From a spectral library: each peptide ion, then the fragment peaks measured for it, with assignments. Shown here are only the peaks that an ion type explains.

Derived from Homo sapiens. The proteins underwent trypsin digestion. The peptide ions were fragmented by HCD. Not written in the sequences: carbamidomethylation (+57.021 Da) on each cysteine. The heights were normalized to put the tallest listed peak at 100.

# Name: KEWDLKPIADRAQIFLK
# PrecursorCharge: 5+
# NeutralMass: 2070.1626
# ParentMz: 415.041
120.081; 75 = F immonium,
129.102; 100 = y_1-H2O,
130.086; 24 = y_1-NH3,
147.112; 41 = y_1,
159.091; 7 = W immonium,
183.149; 16 = int. PI-CO,
200.104; 10 = int. AQ,
204.135; 5 = y_3²⁺,
211.144; 4 = int. PI,
233.164; 11 = int. IF-CO,
240.133; 8 = b_2-H2O,
242.186; 10 = y_2-H2O,
260.196; 31 = y_2,
261.158; 4 = int. IF,
407.264; 25 = y_3,
438.277; 4 = y_7²⁺,
444.221; 3 = b_3,
449.244; 11 = b_7²⁺,
451.580; 4 = b_11³⁺,
475.261; 4 = b_12³⁺,
495.789; 21 = y_8²⁺,
505.786; 11 = b_8²⁺,
517.948; 20 = b_13³⁺,
522.795; 4 = y_9-NH3²⁺,
531.308; 27 = y_9²⁺,
559.250; 16 = b_4,
627.865; 4 = y_11-NH3²⁺,
636.377; 15 = y_11²⁺,
672.332; 12 = b_5,
776.414; 9 = b_13²⁺,
800.429; 10 = b_6
Confidence: almost certain

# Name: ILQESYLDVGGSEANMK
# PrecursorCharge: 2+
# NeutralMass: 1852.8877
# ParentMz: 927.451
101.071; 48 = Q immonium,
129.103; 56 = y_1-H2O,
130.086; 19 = y_1-NH3,
136.076; 59 = Y immonium,
147.113; 47 = y_1,
186.087; 8 = int. AN,
199.181; 42 = a_2,
201.123; 10 = int. LD-CO,
227.175; 30 = b_2,
229.118; 9 = int. LD,
242.150; 33 = int. LQ,
258.109; 31 = int. QE,
327.131; 18 = int. QES-H2O,
345.140; 9 = int. QES,
355.234; 38 = b_3,
371.192; 18 = int. LQE,
463.233; 23 = y_4,
484.278; 8 = b_4,
736.326; 18 = y_7,
793.351; 100 = y_8,
805.364; 17 = y_15-H2O²⁺,
892.419; 53 = y_9,
1007.445; 83 = y_10,
1120.533; 60 = y_11,
1283.595; 53 = y_12,
1370.629; 43 = y_13,
1499.672; 32 = y_14
Confidence: almost certain

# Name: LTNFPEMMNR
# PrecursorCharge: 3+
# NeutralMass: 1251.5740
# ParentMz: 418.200
120.081; 49 = F immonium,
158.093; 9 = y_1-NH3,
175.119; 38 = y_1,
187.144; 5 = a_2,
197.129; 12 = b_2-H2O,
199.108; 11 = int. PE-CO,
215.139; 11 = b_2,
216.098; 23 = int. TN,
227.102; 24 = int. PE,
234.124; 28 = int. NF-CO,
262.120; 3 = int. NF,
263.088; 3 = int. MM,
272.135; 30 = y_2-NH3,
276.124; 4 = y_4²⁺,
289.161; 30 = y_2,
311.171; 30 = b_3-H2O,
329.182; 37 = b_3,
363.166; 11 = int. TNF,
374.169; 3 = int. FPE,
380.168; 4 = y_6-H2O²⁺,
389.173; 13 = y_6²⁺,
403.176; 11 = y_3-NH3,
420.202; 89 = y_3,
448.256; 26 = a_4,
458.244; 3 = b_4-H2O,
476.249; 28 = b_4,
534.220; 5 = y_4-NH3,
551.244; 100 = y_4,
573.304; 4 = b_5,
662.277; 42 = y_5-H2O,
680.288; 29 = y_5,
702.344; 3 = b_6,
777.340; 20 = y_6
Confidence: almost certain

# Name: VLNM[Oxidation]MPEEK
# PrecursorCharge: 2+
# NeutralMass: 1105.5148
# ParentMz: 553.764
102.056; 5 = E immonium,
104.053; 5 = M immonium,
129.103; 55 = y_1-H2O,
130.087; 27 = y_1-NH3,
147.113; 30 = y_1,
185.165; 100 = a_2,
199.108; 5 = int. PE-CO,
213.160; 29 = b_2,
227.103; 9 = int. PE,
228.135; 9 = int. LN,
258.145; 14 = y_2-H2O,
262.086; 27 = int. NM[Oxidation],
276.156; 23 = y_2,
327.203; 11 = b_3,
356.146; 14 = int. PEE,
393.125; 5 = int. NM[Oxidation]M,
447.689; 6 = y_7²⁺,
502.251; 95 = y_4,
615.284; 6 = y_5-H2O,
633.291; 39 = y_5,
716.328; 5 = y_6-CH4SO,
780.328; 18 = y_6,
830.372; 33 = y_7-CH4SO,
877.343; 13 = y_7-NH3,
894.370; 60 = y_7,
943.456; 11 = y_8-CH4SO
Confidence: almost certain

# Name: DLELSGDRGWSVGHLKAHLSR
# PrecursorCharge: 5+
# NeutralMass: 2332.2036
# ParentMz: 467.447
110.072; 3 = H immonium,
159.092; 2 = W immonium,
175.119; 4 = y_1,
195.087; 4 = int. GH,
201.123; 100 = a_2,
229.118; 13 = b_2,
251.151; 2 = int. HL,
262.150; 2 = y_2,
308.170; 2 = int. GHL,
321.195; 7 = y_8³⁺,
340.200; 2 = y_9³⁺,
375.235; 3 = y_3,
402.236; 8 = y_11³⁺,
412.759; 5 = y_7²⁺,
481.288; 8 = y_8²⁺,
509.797; 23 = y_9²⁺,
512.293; 9 = y_4,
559.333; 3 = y_10²⁺,
559.835; 3 = y_10²⁺+i,
583.334; 22 = y_5,
592.651; 21 = y_16³⁺,
602.851; 9 = y_11²⁺,
621.662; 66 = y_17³⁺,
711.422; 22 = y_6,
724.397; 3 = y_13²⁺,
824.500; 14 = y_7
Confidence: almost certain

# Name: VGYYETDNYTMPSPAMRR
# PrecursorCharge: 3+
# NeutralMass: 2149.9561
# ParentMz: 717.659
102.055; 5 = E immonium,
104.053; 4 = M immonium,
129.102; 11 = a_2,
136.075; 100 = Y immonium,
157.097; 8 = b_2,
175.118; 6 = y_1,
185.092; 2 = int. PS,
193.097; 4 = int. GY-CO,
221.092; 2 = int. GY,
237.123; 4 = int. YT-CO,
265.118; 4 = int. YT,
293.112; 5 = int. YE,
299.138; 10 = int. YY-CO,
320.160; 12 = b_3,
327.133; 3 = int. YY,
407.721; 4 = y_7²⁺,
473.242; 2 = y_8²⁺,
523.765; 3 = y_9²⁺,
662.317; 18 = y_11²⁺,
719.830; 7 = y_12²⁺,
770.354; 22 = y_13²⁺,
797.408; 5 = y_7-NH3,
825.871; 5 = y_14-H2O²⁺,
826.367; 5 = y_14-NH3²⁺,
834.875; 27 = y_14²⁺,
907.902; 3 = y_15-NH3²⁺,
916.408; 29 = y_15²⁺,
997.939; 7 = y_16²⁺,
1017.437; 2 = y_17-H2O²⁺,
1026.449; 19 = y_17²⁺
Confidence: almost certain